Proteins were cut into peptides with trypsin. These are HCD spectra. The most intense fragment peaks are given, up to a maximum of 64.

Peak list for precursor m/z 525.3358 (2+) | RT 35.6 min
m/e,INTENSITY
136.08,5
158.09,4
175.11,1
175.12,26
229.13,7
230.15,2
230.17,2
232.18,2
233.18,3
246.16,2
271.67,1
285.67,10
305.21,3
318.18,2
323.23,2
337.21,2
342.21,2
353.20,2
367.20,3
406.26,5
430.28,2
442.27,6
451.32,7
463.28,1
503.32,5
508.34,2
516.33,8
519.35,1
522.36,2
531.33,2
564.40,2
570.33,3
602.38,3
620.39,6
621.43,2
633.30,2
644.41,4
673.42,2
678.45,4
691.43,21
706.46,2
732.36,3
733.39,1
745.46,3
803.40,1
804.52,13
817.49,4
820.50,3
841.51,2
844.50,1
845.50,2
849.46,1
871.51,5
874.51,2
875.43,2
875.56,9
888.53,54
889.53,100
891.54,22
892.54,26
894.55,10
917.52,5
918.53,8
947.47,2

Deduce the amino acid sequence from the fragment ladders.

From precursor m/z 525.3358 and charge 2+, the neutral mass comes to 1048.657 Da.

y series read C-terminus first; origin at water plus a proton (19.018):
y1 175.12: +156.10 = R
y2 246.16: +71.04 = A
y4 430.28: +184.12 = tentatively A + L/I, order unknown
y5 531.33: +101.05 = T
y6 644.41: +113.08 = L/I
The gap from the last y ion to the whole peptide (MH+) is 405.25, which corresponds to T with the terminal +304.21

Take a proton (1.007) as the start and read the b series from the N-terminus:
b1 406.26: +405.25 = T with the terminal +304.21
b2 519.35: +113.09 = L/I
b3 620.39: +101.04 = T
b4 691.43: +71.04 = A
b5 804.52: +113.09 = L/I
b6 875.56: +71.04 = A
MH+ minus water minus the last b ion: 156.09 = R

Result: (+304.21)-TLTAIAR, 1048.657 Da (calculated). The steps do not tell L from I, so the letters chosen there are not shown by the ladders.

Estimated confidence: almost certain, 99%
Peak assignments: y1 = 175.12 | y2 = 246.16 | y4 = 430.28 | y5 = 531.33 | y6 = 644.41 | b1 = 406.26 | b2 = 519.35 | b3 = 620.39 | b4 = 691.43 | b5 = 804.52 | b6 = 875.56 | y1-NH3 = 158.09 | y2-NH3 = 229.13 | y3-NH3 = 342.21 | b3-H2O = 602.38 | b4-H2O = 673.42 | precursor-H2O++ = 516.33 | cleaved tag = 305.21